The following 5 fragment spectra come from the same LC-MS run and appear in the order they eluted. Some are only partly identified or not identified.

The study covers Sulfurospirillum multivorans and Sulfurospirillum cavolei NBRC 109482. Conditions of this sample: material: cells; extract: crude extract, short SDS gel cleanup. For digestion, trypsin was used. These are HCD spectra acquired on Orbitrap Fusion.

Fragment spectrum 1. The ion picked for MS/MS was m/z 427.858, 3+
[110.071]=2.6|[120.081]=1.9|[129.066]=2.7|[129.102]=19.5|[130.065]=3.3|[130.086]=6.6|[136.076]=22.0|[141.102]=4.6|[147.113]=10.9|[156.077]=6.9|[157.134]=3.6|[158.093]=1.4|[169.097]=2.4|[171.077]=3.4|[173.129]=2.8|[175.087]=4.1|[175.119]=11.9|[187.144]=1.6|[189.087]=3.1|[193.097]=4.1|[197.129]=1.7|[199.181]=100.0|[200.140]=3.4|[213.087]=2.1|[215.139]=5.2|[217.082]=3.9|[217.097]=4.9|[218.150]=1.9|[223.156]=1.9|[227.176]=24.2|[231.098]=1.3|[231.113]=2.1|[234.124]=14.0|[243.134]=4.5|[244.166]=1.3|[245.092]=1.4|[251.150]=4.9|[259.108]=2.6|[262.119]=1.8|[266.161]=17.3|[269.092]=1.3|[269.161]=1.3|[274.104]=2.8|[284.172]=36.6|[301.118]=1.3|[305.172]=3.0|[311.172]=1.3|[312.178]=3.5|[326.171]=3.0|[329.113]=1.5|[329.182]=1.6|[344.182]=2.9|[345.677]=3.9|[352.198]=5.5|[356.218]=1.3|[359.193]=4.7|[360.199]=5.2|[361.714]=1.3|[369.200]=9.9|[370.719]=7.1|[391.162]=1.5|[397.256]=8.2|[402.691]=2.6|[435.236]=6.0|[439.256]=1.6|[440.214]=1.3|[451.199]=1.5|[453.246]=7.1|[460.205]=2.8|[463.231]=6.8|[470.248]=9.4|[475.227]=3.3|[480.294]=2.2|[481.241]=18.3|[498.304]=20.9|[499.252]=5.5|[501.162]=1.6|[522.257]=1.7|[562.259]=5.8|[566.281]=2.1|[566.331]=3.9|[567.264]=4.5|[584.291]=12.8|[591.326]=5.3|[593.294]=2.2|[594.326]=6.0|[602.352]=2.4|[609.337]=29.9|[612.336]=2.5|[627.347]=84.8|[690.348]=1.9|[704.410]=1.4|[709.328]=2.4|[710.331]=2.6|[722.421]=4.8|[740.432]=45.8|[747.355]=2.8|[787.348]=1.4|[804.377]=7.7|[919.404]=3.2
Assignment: NFTDGYNTGHR (99%)
Calculated monoisotopic mass: 1280.5534 Da; Protein: Glutamine synthetase (glnA, A0AA86E056); Residues: 169-179; Species: Sulfurospirillum multivorans
What each peak is:
  136.076 immonium Y
  234.124 a2
  584.291 y5
  175.119 y1
  369.200 y3
  470.248 y4
  804.377 y7
  567.264 y5-NH3
  312.178 y2
  919.404 y8
  460.205 y8(2+)
  747.355 y6
  110.071 immonium H
  402.691 y7(2+)
  566.281 y5-H2O
  120.081 immonium F
  262.119 b2
  451.199 y8-H2O(2+)
  245.092 b2-NH3
  787.348 y7-NH3
  158.093 y1-NH3

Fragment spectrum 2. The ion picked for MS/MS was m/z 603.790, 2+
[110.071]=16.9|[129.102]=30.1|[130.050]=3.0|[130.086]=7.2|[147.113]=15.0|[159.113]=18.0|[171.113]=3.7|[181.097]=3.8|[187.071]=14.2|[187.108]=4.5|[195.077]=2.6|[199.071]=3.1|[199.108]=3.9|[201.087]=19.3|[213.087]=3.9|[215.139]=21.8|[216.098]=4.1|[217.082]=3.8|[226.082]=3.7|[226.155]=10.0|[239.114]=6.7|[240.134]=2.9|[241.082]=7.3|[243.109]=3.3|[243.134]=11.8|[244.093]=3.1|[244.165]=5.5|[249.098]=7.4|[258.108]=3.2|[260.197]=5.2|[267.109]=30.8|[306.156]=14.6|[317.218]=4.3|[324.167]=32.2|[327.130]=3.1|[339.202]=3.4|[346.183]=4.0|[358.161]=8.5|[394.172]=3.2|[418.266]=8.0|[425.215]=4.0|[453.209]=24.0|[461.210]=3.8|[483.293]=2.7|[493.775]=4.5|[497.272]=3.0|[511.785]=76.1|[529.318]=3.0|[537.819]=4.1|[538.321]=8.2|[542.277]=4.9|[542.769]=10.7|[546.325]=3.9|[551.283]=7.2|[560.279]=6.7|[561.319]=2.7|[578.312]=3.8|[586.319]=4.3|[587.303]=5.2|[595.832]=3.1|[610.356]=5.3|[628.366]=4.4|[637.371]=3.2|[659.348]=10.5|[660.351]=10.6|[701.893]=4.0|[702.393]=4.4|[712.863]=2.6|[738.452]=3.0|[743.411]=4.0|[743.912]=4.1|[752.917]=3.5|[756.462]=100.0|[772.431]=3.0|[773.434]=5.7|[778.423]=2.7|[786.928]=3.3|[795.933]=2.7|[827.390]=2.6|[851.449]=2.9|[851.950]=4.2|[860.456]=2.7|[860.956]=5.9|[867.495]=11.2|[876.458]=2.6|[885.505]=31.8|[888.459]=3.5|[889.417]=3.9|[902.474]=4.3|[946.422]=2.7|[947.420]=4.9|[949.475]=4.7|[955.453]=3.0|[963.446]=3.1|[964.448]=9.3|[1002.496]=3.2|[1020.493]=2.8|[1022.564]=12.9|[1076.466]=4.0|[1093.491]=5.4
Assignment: EGSC(cam)IVVDNGR as its M+1 isotope (60%)
What each peak is:
  187.071 b2
  660.351 y6 M+1
  659.348 y6
  560.279 y5
  773.434 y7 M+1
  346.183 y3
  461.210 y4
  772.431 y7

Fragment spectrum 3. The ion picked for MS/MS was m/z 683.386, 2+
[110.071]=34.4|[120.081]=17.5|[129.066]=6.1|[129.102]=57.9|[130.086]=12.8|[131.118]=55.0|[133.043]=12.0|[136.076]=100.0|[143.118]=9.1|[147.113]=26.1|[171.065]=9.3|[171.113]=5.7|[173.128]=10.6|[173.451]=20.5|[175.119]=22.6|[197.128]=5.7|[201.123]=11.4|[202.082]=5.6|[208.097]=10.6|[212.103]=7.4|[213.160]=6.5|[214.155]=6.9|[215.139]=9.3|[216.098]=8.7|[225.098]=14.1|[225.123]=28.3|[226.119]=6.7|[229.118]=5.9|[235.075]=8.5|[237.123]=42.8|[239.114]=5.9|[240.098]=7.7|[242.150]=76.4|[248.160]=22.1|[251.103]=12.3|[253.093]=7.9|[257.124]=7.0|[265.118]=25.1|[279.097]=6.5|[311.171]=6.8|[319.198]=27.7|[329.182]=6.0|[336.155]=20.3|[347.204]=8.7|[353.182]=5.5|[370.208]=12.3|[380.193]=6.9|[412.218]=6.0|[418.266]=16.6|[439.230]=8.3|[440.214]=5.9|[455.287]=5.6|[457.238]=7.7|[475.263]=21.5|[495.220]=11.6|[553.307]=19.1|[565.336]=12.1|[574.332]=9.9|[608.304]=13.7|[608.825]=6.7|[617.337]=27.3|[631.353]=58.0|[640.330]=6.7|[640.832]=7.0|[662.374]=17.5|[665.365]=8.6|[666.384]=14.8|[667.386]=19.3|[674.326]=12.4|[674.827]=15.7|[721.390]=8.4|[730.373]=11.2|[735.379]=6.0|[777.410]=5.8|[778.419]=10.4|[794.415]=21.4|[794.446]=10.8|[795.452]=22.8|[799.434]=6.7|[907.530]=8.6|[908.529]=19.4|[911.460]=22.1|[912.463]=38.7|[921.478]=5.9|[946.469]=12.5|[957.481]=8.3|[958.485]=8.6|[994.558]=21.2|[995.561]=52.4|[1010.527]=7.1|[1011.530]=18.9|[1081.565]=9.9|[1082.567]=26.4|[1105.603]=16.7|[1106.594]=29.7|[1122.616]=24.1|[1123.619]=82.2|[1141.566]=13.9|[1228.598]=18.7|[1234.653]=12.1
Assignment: LQQSIQTFVATK as its M+2 isotope (99%)
Calculated monoisotopic mass: 1362.7507 Da; Protein: Uncharacterized protein (SMUL_0370, A0AA86E1E2); Residues: 17-28; Species: Sulfurospirillum multivorans
What each peak is:
  1123.619 y10 M+1
  242.150 b2
  129.102 y1-H2O
  995.561 y9 M+1
  225.123 b2-NH3
  319.198 y3
  147.113 y1
  1122.616 y10
  795.452 y7 M+1
  248.160 y2
  994.558 y9
  908.529 y8 M+1
  667.386 y6 M+1
  120.081 immonium F
  418.266 y4
  666.384 y6
  130.086 y1-NH3
  370.208 b3
  565.336 y5
  794.446 y7
  778.419 y7-NH3 M+1
  907.530 y8
  439.230 b4-H2O
  457.238 b4
  214.155 a2
  311.171 internal-QSI-H2O
  799.434 b7
  329.182 internal-QSI
  440.214 b4-NH3
  777.410 y7-NH3
  353.182 b3-NH3

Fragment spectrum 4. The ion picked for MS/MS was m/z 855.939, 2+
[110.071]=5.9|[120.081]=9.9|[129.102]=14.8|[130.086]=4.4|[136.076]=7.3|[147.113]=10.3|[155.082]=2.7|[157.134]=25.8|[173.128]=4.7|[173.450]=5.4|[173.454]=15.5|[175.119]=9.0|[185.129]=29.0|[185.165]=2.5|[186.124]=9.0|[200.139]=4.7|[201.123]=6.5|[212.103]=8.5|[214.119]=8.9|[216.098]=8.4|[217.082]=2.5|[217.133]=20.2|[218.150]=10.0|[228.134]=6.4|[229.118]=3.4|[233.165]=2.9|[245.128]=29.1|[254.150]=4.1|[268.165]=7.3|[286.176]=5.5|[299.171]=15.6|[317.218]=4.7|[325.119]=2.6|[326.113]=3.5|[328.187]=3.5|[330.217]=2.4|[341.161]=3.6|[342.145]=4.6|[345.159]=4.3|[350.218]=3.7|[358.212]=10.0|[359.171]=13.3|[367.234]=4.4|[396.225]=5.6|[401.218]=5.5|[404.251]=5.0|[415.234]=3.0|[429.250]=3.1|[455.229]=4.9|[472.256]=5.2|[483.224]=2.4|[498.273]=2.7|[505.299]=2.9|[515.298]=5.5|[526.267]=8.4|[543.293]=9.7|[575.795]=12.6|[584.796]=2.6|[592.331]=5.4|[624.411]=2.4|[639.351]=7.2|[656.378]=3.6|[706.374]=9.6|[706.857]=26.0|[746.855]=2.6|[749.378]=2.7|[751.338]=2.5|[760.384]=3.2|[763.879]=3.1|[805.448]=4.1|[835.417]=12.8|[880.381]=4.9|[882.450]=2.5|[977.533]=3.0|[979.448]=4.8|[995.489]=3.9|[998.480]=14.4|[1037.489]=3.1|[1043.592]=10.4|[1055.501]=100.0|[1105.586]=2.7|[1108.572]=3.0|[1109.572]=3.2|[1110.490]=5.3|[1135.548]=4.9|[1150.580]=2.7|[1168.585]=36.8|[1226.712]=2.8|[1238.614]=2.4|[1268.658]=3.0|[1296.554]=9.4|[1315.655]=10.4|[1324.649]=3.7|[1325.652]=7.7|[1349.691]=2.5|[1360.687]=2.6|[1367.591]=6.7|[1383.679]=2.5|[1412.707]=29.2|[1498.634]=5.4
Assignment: ALNPFIGYENSTSVAK (99%)
Calculated monoisotopic mass: 1709.8625 Da; Protein: Aspartate ammonia-lyase (aspA2, A0AA86E0R0); Residues: 411-426; Species: Sulfurospirillum multivorans
What each peak is:
  1055.501 y10
  1168.585 y11
  1412.707 y13
  245.128 internal-PF
  185.129 b2
  706.857 y13(2+)
  157.134 a2
  217.133 internal-PF-CO
  299.171 b3
  129.102 y1-H2O
  998.480 y9
  359.171 internal-NPF
  835.417 y8
  575.795 y11-H2O(2+)
  1315.655 y12
  147.113 y1
  358.212 internal-PFI
  218.150 y2
  120.081 immonium F
  543.293 b5
  706.374 y7
  212.103 internal-NP
  526.267 b5-NH3
  136.076 immonium Y
  639.351 b6-NH3
  201.123 y2-NH3
  228.134 internal-LN
  396.225 b4
  515.298 a5
  592.331 y6
  472.256 internal-LNPF
  404.251 y4
  200.139 y2-H2O
  317.218 y3
  130.086 y1-NH3
  656.378 b6
  1037.489 y10-H2O
  763.879 y14(2+)
  415.234 internal-PFIG
  505.299 y5
  1150.580 y11-H2O
  584.796 y11(2+)

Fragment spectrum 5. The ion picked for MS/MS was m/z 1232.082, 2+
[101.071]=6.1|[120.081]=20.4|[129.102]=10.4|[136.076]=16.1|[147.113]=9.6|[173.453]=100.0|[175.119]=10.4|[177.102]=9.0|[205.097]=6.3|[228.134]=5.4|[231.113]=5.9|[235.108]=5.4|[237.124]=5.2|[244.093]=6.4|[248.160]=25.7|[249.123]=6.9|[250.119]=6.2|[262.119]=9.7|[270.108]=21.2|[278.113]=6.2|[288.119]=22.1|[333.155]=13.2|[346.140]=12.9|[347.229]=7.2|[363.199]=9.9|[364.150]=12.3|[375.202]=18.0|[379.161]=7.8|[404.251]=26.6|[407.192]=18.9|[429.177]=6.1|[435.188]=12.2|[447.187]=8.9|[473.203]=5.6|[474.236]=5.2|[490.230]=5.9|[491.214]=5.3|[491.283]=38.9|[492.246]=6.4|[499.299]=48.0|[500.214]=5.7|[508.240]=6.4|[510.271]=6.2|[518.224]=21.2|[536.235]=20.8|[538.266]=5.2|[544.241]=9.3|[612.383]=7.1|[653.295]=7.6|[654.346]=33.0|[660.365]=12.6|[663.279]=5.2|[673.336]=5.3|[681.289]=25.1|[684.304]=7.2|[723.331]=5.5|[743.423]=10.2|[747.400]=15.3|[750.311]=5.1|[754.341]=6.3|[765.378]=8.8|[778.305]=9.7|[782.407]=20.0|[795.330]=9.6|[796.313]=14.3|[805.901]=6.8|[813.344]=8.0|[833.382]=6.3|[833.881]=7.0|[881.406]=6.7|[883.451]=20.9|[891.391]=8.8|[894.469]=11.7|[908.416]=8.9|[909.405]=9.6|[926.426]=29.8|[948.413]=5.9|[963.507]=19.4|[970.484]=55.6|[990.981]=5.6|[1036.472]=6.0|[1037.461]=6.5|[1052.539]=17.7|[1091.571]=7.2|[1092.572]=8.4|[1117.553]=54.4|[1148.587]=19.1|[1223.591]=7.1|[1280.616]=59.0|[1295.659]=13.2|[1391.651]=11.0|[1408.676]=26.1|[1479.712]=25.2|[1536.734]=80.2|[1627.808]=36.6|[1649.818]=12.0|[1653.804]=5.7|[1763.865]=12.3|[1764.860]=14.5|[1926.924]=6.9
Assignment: ATDFTYNLGAQYFSTQYSGVTK as its M+1 isotope (99%)
Calculated monoisotopic mass: 2461.1438 Da; Protein: Outer membrane porin (SMUL_2351, A0AA86DYS2); Residues: 242-263; Species: Sulfurospirillum multivorans
What each peak is:
  1536.734 y14
  1280.616 y11
  970.484 y9
  1117.553 y10
  491.283 y5
  654.346 y6
  926.426 b8
  404.251 y4
  1408.676 y12
  248.160 y2
  1479.712 y13
  681.289 b6-H2O
  288.119 b3
  518.224 b5-H2O
  270.108 b3-H2O
  883.451 y8
  536.235 b5
  120.081 immonium F
  782.407 y7
  407.192 a4
  136.076 immonium Y
  1764.860 y16 M+1
  796.313 b7-NH3
  346.140 internal-TDF-H2O
  1763.865 y16
  364.150 internal-TDF
  435.188 b4
  1649.818 y15
  1391.651 y12-NH3
  129.102 y1-H2O
  795.330 b7-H2O
  147.113 y1
  909.405 b8-NH3
  908.416 b8-H2O
  765.378 y7-NH3
  813.344 b7
  379.161 internal-TYN
  347.229 y3
  249.123 internal-FT
  1926.924 y17
  1037.461 b10-NH3
  492.246 internal-TYNL
  508.240 a5
  278.113 internal-YN
  250.119 internal-YN-CO
  101.071 immonium Q
  1036.472 b10-H2O
  231.113 internal-FT-H2O
  228.134 internal-NL
  235.108 internal-FS